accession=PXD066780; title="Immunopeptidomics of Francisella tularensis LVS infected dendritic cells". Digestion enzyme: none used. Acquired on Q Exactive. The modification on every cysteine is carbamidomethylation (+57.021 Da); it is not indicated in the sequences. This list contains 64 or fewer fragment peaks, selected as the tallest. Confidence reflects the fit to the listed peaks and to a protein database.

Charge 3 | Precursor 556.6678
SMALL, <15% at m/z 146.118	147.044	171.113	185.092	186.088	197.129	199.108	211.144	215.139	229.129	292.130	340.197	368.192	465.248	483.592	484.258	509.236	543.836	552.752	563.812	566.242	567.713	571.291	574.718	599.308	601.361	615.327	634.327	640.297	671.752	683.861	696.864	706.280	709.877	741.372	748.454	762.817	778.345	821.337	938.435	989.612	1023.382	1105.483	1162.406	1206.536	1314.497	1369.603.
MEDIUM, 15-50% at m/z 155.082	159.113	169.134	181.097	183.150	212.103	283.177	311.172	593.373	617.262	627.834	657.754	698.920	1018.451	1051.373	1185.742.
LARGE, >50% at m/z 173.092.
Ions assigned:
| m/z | ion |
|---|---|
| 173.092 | y2 +GP |
| 989.612 | b9 |
| 543.836 | b10^2+ +P |
| 1185.742 | b11 +V |
| 593.373 | b11^2+ |
| 698.920 | b14^2+ +PGG |
| 748.454 | b15^2+ +V |
| 155.082 | y2-H2O |
| 311.172 | y4-H2O |
| 211.144 | b2-NH3 |
| 212.103 | int(PGG) |
| 292.130 | int(AGY) |
| 368.192 | int(PGGVG) |
Suggested sequence: VKKKAGYITPVPGGVGP 0.90
Molecular formula: C78H130N20O20; Monoisotopic mass: 1666.9770 Da; Mass error: +2.7 ppm; Cleavages seen: 5 of 16; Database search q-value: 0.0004; Taxon: Mus musculus; Observed mass: 1666.982 Da